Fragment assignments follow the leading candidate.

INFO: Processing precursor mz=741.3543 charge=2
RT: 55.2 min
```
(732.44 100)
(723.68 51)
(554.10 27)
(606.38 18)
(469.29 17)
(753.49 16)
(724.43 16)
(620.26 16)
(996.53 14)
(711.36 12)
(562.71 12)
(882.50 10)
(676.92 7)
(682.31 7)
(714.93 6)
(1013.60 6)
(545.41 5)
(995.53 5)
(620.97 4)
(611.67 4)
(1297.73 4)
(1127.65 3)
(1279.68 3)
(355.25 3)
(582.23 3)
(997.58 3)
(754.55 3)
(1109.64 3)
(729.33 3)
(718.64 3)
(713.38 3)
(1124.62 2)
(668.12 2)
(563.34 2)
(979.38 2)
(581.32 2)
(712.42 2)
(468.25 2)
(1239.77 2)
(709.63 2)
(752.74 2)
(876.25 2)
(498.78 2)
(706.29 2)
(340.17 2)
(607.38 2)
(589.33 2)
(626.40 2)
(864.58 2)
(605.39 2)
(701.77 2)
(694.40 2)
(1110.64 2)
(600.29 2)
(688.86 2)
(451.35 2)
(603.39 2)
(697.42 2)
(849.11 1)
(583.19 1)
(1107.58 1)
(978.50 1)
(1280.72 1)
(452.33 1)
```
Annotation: y3+ +GIR(+10) (355.25); y5+ +HN (606.38); y6+ +F (753.49); y7+ +E (882.50); y8+ +N (996.53); y9+ +Q (1124.62); y9++ (562.71); y10+ +D (1239.77); y10++ (620.26); y11++ +L (676.92); b6+ (729.33); b8+ +FH (1013.60); b9+ +N (1127.65); b11+ +GI (1297.73); y9-H2O++ (554.10); b4-H2O+ (468.25); b5-H2O+ (582.23); b6-H2O+ (711.36); b8-H2O+ (995.53); b9-H2O+ (1109.64); b11-H2O+ (1279.68); y4+ or b4-NH3+ (469.29); p-H2O++ (732.44); y5+ isotope (607.38); y6+ isotope (754.55); y8+ isotope (997.58); b9-H2O+ isotope (1110.64); b11-H2O+ isotope (1280.72)
Likeliest peptide: ELDQNEFHNGIR(+10) - confident
Modified residues: a heavy SILAC label on R12
Formula: C56[13C]6H94N16[15N]4O22
Theoretical neutral mass: 1480.6934 Da
Error: +0.4 ppm
Bond coverage: 10 of 11
Precursor neutral mass: 1480.694 Da
Stretches of unproven order: G10-I11

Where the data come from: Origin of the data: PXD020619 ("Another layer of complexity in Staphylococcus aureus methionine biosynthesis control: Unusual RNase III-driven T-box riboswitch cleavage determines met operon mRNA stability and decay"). Organism: Staphylococcus aureus subsp. aureus str. Newman. The digestion used trypsin. Fragmentation used: CID. The fragment scans are low resolution (about ±0.5 m/z).